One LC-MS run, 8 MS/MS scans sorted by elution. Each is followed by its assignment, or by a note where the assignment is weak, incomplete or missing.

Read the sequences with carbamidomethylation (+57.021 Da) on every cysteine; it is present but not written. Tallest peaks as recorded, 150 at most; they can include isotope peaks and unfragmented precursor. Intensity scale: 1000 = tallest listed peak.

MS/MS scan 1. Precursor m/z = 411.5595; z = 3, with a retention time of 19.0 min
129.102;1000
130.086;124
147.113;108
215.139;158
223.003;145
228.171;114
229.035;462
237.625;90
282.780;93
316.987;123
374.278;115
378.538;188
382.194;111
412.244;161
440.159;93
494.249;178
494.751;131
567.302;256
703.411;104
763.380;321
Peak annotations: y1-H2O at 129.102; y1-NH3 at 130.086; y1 at 147.113; b2 at 228.171; y3 at 374.278; y10+++ at 378.538; y7++ at 382.194; b9++ at 494.249; b9++ 13C at 494.751; y10++ at 567.302; y7 at 763.380
ID: VKELGGCDKVK, probability 99%
Modifications: only the fixed ones
Formula: C52H93N15O17S

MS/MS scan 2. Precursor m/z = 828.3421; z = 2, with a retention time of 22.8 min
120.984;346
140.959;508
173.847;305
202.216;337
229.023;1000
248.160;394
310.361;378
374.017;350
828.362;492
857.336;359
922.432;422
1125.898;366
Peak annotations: y2 at 248.160; y8 at 922.432
ID: YGESCHGCSEQITK, probability 60%

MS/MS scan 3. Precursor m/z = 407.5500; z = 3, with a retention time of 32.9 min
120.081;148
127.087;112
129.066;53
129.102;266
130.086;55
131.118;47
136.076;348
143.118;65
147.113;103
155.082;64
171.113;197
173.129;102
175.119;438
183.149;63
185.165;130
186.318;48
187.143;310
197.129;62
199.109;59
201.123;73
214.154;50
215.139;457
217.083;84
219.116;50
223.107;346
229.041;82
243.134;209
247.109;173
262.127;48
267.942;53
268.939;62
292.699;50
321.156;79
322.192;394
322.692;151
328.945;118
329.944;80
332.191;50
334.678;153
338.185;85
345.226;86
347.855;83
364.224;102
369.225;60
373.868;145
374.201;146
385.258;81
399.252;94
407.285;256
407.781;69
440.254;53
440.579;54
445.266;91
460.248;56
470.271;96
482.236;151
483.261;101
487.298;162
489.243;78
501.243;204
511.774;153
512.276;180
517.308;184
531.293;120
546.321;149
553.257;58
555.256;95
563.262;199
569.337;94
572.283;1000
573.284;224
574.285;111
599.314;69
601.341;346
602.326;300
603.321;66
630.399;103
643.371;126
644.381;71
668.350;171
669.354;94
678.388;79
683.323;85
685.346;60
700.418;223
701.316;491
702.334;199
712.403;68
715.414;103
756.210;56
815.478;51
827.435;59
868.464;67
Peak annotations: a2 at 171.113; y1 at 175.119; b2 at 199.109; y6++ at 334.678; y3 at 345.226; y11+++ at 373.868; y11+++ 13C at 374.201; y4 at 460.248; y9++ at 483.261; y10++ at 511.774; y10++ 13C at 512.276; y5 at 531.293; y6 at 668.350; y6 13C at 669.354; y8 at 868.464
ID: TPGPSLHADAVR, probability 90%
Modifications: none
Formula: C52H85N17O17

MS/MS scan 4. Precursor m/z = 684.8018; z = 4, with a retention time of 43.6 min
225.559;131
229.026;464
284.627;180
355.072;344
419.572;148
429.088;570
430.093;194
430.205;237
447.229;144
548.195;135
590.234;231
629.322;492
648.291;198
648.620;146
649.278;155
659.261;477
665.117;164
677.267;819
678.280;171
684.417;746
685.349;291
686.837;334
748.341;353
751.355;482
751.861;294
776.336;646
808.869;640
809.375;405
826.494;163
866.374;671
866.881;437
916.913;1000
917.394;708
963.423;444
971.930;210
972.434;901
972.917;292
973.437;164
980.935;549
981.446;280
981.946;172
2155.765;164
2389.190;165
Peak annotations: b4 at 430.205; b5 at 590.234; y10++ at 629.322; b6-H2O at 659.261; b6 at 677.267; y11++ at 686.837; a7 at 748.341; y12++ at 751.355; y12++ 13C at 751.861; b7 at 776.336; y13++ at 808.869; y13++ 13C at 809.375; y14++ at 866.374; y14++ 13C at 866.881; y15++ at 916.913; y16-H2O++ at 971.930; y16++ at 980.935
ID: RSADCSVQTDDEDSAEWEQPVRR, probability 90%
Modifications: only the fixed ones
Formula: C109H170N36O45S

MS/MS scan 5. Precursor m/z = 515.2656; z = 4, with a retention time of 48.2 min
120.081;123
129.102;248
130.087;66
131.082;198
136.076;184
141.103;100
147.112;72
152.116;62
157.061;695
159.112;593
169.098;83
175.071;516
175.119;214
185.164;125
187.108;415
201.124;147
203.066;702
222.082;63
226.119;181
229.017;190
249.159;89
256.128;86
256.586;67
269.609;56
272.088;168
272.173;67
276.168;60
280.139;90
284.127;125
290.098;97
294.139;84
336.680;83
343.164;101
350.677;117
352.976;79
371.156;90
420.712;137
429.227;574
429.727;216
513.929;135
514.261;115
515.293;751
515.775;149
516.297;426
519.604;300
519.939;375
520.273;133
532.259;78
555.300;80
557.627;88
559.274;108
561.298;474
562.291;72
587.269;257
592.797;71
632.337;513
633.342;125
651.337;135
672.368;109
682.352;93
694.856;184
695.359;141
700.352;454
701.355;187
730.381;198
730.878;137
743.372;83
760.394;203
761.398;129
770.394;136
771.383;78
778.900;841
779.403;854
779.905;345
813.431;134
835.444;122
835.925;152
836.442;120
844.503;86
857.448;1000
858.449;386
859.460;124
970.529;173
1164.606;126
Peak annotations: internal-PA-CO at 141.103; internal-SV-CO at 159.112; internal-PA at 169.098; a2 at 175.071; y1 at 175.119; internal-SV at 187.108; internal-SL at 201.124; b2 at 203.066; internal-PQ at 226.119; internal-PAS at 256.128; b3-H2O at 272.088; b3 at 290.098; b4-H2O at 371.156; y8-NH3++ at 420.712; y8++ at 429.227; y8++ 13C at 429.727; y15+++ at 519.604; y15+++ 13C at 519.939; y15+++ 13C2 at 520.273; y5 at 561.298; internal-PASHGH at 587.269; y6 at 632.337; y6 13C at 633.342; y12++ at 651.337; y13++ at 694.856; y13++ 13C at 695.359; y14++ at 730.381; y14++ 13C at 730.878; y7-NH3 at 743.372; y7 at 760.394; y7 13C at 761.398; y15-NH3++ at 770.394; y15++ at 778.900; y15++ 13C at 779.403; y15++ 13C2 at 779.905; y16++ at 835.444; y8 at 857.448; y8 13C at 858.449; y8 13C2 at 859.460; y9 at 970.529; y11 at 1164.606
ID: SDSVLPASHGHLPQAGSLER, probability 99%
Modifications: none
Formula: C87H140N28O30

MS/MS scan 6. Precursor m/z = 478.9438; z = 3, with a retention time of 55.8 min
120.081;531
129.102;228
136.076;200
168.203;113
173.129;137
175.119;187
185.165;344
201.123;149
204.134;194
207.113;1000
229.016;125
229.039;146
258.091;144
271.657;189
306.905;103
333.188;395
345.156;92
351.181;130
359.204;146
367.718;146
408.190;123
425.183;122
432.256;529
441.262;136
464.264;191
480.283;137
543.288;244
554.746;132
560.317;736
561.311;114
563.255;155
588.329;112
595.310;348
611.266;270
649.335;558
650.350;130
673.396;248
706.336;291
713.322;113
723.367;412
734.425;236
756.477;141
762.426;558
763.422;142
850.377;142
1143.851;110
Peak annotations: y1 at 175.119; y5-H2O++ at 271.657; y3 at 333.188; b4 at 351.181; y4 at 432.256; b5 at 464.264; y5-NH3 at 543.288; y5 at 560.317; b7 at 649.335; y6 at 673.396; b8 at 762.426
ID: AAAHLQGLIQVASR, probability 99%
Modifications: none
Formula: C62H107N21O18

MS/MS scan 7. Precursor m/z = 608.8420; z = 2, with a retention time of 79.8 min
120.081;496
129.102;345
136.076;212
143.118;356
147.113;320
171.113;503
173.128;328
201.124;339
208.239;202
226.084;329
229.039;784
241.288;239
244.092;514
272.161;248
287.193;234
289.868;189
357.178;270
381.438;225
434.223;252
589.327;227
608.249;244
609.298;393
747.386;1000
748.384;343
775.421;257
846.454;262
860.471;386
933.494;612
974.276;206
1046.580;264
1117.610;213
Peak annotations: y1-H2O at 129.102; a2 at 143.118; y1 at 147.113; b2 at 171.113; internal-ALS at 272.161; y4 at 434.223; y7 at 775.421; y8 at 846.454; y9 at 933.494; y10 at 1046.580; y11 at 1117.610
ID: VALSALLDSAEK, probability 99%
Modifications: none
Formula: C53H93N13O19

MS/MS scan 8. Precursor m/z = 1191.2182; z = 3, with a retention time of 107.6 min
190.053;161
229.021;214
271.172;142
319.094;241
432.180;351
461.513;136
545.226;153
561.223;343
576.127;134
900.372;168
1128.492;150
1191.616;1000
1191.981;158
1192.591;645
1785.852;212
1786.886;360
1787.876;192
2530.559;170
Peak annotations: b1 at 190.053; b2 at 319.094; b3 at 432.180; b4 at 561.223; y19 at 1785.852
ID: [+42.0106]-M[+15.9949]ELEVPDEAESAEAGAVPSEAAWAAESGAAAGLAQK, probability 60%

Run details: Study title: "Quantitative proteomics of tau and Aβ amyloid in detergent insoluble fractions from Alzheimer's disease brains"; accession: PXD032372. The sample comes from Homo sapiens. Experimental condition: material: frontal cortex; clinical group: Alzheimer's disease. Digested with trypsin. Instrument: Orbitrap Eclipse (fragmentation by HCD).